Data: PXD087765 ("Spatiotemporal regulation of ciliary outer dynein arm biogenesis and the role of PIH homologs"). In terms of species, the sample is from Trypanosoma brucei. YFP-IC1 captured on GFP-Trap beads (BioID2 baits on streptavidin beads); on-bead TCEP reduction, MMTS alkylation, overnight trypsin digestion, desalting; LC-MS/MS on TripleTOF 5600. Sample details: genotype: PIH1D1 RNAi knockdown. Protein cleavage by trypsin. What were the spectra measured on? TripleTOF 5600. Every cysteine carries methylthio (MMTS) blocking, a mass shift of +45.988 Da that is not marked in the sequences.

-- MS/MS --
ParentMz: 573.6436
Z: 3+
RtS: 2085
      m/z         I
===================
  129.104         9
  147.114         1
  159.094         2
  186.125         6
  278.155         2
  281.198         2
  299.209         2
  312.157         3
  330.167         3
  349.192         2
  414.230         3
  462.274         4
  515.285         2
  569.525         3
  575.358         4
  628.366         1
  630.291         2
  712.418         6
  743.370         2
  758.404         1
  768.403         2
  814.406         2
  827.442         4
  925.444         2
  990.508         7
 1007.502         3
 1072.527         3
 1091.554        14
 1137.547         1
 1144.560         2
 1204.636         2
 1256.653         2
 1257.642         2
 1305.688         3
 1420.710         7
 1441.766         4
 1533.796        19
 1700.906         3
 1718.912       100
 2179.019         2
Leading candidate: GKLDTITYDHLLAMK (confidence 0.99)
Chemical formula: C77H127N19O23S; Calculated monoisotopic mass: 1717.9073 Da; Precursor error: +1.0 ppm; Intensity explained: 90%; Backbone bonds with an ion: 13 of 14; Protein: Carbamoyl phosphate synthase arginine-specific large chain (Tb05.6E7.720, Q57U86); Protein's organism: Trypanosoma brucei; Observed mass: 1717.909 Da
Explained peaks:
129.104: y1-H2O
147.114: y1
186.125: b2
278.155: y2
281.198: b3-H2O
299.209: b3
312.157: internal LDT-H2O
330.167: internal LDT
349.192: y3
414.230: b4
462.274: y4
515.285: b5
575.358: y5
628.366: b6
712.418: y6
758.404: y13-H2O²⁺
827.442: y7
990.508: y8
1007.502: b9
1091.554: y9
1144.560: b10
1204.636: y10
1257.642: b11
1305.688: y11
1420.710: y12
1441.766: b13
1533.796: y13
1718.912: precursor